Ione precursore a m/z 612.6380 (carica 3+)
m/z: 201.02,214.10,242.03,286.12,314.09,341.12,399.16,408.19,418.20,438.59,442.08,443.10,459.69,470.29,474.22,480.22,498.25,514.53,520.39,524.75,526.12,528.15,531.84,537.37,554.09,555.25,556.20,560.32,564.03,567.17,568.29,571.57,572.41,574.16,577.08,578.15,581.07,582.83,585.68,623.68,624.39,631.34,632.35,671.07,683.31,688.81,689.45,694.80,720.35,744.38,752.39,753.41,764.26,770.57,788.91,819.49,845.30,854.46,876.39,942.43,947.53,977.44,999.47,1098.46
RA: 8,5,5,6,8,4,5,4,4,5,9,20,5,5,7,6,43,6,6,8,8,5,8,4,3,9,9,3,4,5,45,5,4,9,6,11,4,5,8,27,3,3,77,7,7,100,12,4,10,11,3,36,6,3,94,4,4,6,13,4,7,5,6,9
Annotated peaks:
b2-H2O+: 242.03
b3-NH3+: 314.09
y3+: 408.19
b4-H2O+: 442.08
b4-NH3+: 443.10
y9++: 474.22
y10++: 524.75
b5-H2O+: 555.25
y11++: 568.29
y5-H2O+: 574.16
y12-H2O++ or y12-NH3++: 623.68
y12++: 632.35
b6-H2O+: 683.31
y13++: 688.81
y6+: 720.35
y14-H2O++: 744.38
y14++: 753.41
y15++: 788.91
y7+: 819.49
y16++: 854.46
y8+: 876.39
b9-H2O+: 942.43
y9+: 947.53
b10-H2O+: 999.47
b11-H2O+: 1098.46
Potential peptides: {"QMAEIQSTAGVKPSC[+71.0371]SK": "favoured, 70%", "something else": "outside chance, 30%"}

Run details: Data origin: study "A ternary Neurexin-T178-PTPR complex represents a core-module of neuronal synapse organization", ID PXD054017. Species listed for the study: Mus musculus and Rattus norvegicus. Recorded for this sample: material: brain membrane fraction; treatment: affinity purification with anti-NRX1-3; method: Orbitrap Elite, CID top10. Protease used: trypsin. The fragment scans are low resolution (about ±0.5 m/z).